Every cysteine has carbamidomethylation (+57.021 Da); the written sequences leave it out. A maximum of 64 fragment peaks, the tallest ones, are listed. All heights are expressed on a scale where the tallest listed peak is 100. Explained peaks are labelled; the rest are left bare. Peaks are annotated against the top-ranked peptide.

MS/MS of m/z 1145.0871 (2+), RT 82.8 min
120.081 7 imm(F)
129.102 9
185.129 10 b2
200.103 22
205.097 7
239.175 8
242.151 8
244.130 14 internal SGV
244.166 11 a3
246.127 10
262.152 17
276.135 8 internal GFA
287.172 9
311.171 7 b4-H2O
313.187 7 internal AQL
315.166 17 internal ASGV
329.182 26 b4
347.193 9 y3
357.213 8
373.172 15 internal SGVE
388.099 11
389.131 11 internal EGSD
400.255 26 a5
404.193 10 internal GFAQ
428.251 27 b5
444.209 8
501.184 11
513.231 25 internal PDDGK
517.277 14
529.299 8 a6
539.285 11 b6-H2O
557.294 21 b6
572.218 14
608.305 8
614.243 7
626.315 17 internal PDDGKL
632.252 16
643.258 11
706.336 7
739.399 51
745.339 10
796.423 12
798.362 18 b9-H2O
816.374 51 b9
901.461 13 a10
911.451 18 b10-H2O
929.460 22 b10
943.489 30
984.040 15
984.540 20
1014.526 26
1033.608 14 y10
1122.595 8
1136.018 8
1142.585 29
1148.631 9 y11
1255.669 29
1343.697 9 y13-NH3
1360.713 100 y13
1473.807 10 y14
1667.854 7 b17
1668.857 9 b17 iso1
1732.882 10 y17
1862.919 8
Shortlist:
1) LASGVEGSDIPDDGKLIGFAQLS (90%)
Elemental formula: C100H161N25O36
Theoretical neutral mass: 2288.1536 Da
Precursor error: +2.6 ppm
Share of listed intensity explained: 56%

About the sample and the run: Sample species: Homo sapiens. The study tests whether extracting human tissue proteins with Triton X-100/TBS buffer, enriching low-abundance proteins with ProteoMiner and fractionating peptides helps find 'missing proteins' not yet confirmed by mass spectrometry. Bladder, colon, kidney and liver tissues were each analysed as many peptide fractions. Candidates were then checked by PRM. Conditions of this sample: material: kidney tissue; method: LC-MS/MS, Q Exactive HF. Tandem mass spectra were obtained by HCD.